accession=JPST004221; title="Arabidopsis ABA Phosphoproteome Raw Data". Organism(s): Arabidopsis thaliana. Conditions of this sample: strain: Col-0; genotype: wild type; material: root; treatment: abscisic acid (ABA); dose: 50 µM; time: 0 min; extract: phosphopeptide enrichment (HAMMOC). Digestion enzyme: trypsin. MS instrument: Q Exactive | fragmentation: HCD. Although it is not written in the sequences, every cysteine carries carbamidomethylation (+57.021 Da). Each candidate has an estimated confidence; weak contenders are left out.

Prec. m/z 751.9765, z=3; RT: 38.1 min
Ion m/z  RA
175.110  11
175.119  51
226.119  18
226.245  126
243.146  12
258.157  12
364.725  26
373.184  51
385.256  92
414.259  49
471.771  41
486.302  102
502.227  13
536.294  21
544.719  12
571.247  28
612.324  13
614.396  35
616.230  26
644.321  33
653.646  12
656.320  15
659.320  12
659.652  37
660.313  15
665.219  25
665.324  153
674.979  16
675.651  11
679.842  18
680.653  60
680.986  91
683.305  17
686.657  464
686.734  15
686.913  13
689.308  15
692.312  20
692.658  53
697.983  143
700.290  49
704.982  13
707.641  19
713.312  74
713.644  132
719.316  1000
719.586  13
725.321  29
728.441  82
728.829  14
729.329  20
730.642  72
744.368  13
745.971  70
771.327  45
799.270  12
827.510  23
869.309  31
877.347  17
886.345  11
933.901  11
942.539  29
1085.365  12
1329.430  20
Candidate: RTDES(ph)EAM(ox)S(ph)EDVNKTPLR, very high, 99%
Elemental formula: C83H142N26O41P2S; Precursor mass error: +2.4 ppm; Intensity explained: 56%; Backbone bonds with an ion: 13 of 17; Neutral mass: 2252.908 Da
Matched peaks: 175.12 = y1+, 243.15 = internal NK, 258.16 = b2+, 364.73 = y6++, 373.18 = b3+, 385.26 = y3+, 414.26 = y7++, 471.77 = y8++, 486.30 = y4+, 502.23 = b4+, 536.29 = y9++, 571.25 = b5-H3PO4+, 614.40 = y5+, 644.32 = y11-H3PO4++, 665.22 = b11-H3PO4++, 679.84 = y12-H3PO4++, 700.29 = b6-H3PO4+, 719.32 = p-H3PO4+++, 728.44 = y6+, 728.83 = y12++, 729.33 = y12++ isotope, 730.64 = p-CH4SO+++, 744.37 = y13-H3PO4++, 745.97 = p-H2O+++, 771.33 = b7-H3PO4+, 827.51 = y7+, 869.31 = b7+, 886.35 = b15-H3PO4++, 942.54 = y8+, 1085.37 = b9-H3PO4+, 1329.43 = b11-H3PO4+